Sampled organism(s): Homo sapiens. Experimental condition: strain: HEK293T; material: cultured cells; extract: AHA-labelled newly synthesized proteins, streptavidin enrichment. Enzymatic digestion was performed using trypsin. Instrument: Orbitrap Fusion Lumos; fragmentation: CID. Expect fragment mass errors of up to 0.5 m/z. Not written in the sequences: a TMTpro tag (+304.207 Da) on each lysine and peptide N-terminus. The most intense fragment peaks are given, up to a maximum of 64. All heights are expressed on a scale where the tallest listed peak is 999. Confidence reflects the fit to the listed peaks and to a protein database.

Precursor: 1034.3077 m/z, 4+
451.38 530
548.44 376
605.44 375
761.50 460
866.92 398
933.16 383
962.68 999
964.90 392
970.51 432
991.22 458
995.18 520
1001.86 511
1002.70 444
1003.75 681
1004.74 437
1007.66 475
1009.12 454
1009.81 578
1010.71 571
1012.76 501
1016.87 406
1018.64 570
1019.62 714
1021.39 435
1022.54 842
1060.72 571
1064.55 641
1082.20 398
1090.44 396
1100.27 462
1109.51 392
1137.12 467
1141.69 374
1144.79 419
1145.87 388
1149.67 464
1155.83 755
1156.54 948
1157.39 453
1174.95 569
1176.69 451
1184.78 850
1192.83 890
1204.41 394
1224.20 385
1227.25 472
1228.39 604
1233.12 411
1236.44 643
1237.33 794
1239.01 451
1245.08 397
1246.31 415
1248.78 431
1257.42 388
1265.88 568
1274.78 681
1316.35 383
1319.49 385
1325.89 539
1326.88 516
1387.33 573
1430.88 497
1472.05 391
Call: INTQWLLTSGTTEAN(deam)AWKSTLVGHDTFTK, probability 0.35; alternatively INTQWLLTSGTTEANAWKSTLVGHDTFTK at M+1, probability 0.10
The 1 Da shift has two readings: isotope or deamidation.
Precursor neutral mass: 4133.202 Da
Peak labels, assuming the first:
b8	1274.78
y20 2+	1387.33
b6	1060.72
y1	451.38
y21 2+	1430.88
y14 2+	1100.27
b4	761.50
y7	1109.51
a3	605.44